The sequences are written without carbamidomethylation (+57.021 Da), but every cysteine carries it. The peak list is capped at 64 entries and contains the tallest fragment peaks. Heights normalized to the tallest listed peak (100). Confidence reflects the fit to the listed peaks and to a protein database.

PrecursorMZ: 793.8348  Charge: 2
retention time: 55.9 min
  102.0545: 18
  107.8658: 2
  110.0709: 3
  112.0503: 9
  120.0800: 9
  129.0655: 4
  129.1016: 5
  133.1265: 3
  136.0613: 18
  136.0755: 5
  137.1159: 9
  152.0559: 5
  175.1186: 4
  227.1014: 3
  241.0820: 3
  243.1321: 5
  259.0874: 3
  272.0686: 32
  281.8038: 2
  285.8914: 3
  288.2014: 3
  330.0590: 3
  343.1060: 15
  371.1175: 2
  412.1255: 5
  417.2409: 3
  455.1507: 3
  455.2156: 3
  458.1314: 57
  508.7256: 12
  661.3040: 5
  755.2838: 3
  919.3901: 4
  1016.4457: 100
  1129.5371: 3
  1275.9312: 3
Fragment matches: 175.1186: y1 | 288.2014: y2 | 417.2409: y3 | 661.3040: y5 | 919.3901: y7 | 1016.4457: y8 | 508.7256: y8++ | 1129.5371: y9 | 272.0686: b2 | 343.1060: b3 | 458.1314: b4 | 227.1014: PE internal | 243.1321: EL internal | 102.0545: imm E
Sequences that fit:
- [Gln->pyro-Glu]-QCADLPEEDEELR [high, 99%]
PTMs: cyclisation to pyroglutamate on the N-terminus | Chemical formula: C64H99N17O28S | Theoretical neutral mass: 1585.6566 Da | Precursor mass error: -1.0 ppm | Share of listed intensity explained: 71% | Protein match: Vacuolar protein sorting-associated protein 18 homolog (VPS18, Q9P253) | Species: Homo sapiens

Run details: The specimen is from Homo sapiens. The sample: extract: whole proteome; method: triplex SILAC (light/medium/heavy), basic reversed-phase fractionation, Q Exactive; silac mix: light lenalidomide 1 uM, medium lenalidomide 10 uM, heavy DMSO; fraction: A. Enzyme used for proteolysis: trypsin. MS2 fragmentation method: HCD.